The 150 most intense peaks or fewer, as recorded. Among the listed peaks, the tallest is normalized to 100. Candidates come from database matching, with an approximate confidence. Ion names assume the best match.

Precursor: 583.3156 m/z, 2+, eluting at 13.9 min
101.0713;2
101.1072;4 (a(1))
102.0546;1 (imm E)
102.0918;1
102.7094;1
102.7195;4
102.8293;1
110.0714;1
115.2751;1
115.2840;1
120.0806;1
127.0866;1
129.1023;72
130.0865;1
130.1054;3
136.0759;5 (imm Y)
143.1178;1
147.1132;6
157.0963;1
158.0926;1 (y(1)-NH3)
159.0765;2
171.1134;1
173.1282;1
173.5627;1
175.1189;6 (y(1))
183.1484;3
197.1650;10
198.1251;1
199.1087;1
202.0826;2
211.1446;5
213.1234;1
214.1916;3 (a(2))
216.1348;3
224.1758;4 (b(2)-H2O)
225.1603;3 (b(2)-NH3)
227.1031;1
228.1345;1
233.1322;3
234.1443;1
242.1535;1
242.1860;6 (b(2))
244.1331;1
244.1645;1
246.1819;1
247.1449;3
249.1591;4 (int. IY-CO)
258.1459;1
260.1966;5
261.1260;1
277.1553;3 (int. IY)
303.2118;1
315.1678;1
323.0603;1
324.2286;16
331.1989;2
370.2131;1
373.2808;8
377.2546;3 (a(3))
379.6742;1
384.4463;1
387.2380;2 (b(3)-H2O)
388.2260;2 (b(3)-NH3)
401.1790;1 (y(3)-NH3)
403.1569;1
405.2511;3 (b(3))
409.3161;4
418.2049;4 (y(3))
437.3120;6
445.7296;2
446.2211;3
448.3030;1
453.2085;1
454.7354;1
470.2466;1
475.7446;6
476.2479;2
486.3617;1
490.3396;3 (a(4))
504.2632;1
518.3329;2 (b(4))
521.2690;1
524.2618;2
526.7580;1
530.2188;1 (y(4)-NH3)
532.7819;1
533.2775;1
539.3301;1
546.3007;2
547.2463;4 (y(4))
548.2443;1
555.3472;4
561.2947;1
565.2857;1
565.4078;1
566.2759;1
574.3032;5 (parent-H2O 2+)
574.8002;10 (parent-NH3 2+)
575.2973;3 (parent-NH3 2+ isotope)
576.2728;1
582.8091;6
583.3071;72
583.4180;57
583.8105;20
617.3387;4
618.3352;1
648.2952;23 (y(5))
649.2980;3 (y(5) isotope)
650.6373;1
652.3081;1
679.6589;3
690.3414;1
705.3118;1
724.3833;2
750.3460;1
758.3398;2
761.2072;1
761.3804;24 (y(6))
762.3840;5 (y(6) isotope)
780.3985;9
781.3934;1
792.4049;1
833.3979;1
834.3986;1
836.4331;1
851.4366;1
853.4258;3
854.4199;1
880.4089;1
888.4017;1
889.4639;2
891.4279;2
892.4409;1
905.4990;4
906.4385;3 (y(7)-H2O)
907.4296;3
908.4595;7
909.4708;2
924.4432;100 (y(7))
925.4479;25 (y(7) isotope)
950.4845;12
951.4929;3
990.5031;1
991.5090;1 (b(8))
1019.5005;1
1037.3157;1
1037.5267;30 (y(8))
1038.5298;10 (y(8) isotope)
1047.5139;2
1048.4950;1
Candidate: KIYLTENER (99%)
Mods: none; Calculated monoisotopic mass: 1164.6139 Da; Error: +2.4 ppm; Share of listed intensity explained: 40%; Cleavages seen: 7 of 8; Organism: Cellulophaga lytica; Precursor neutral mass: 1164.617 Da

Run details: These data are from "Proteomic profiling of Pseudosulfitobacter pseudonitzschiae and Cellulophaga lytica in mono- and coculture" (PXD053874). The study covers Cellulophaga lytica and Pseudosulfitobacter pseudonitzschiae. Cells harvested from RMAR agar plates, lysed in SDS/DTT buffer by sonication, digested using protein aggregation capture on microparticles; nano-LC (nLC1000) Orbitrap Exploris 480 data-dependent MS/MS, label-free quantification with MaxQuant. Recorded for this sample: material: cells from agar colonies; medium: RMAR agar (1.2% agar). Proteins were subjected to digestion with trypsin. Note that the data were acquired on Orbitrap Exploris 480 with HCD fragmentation.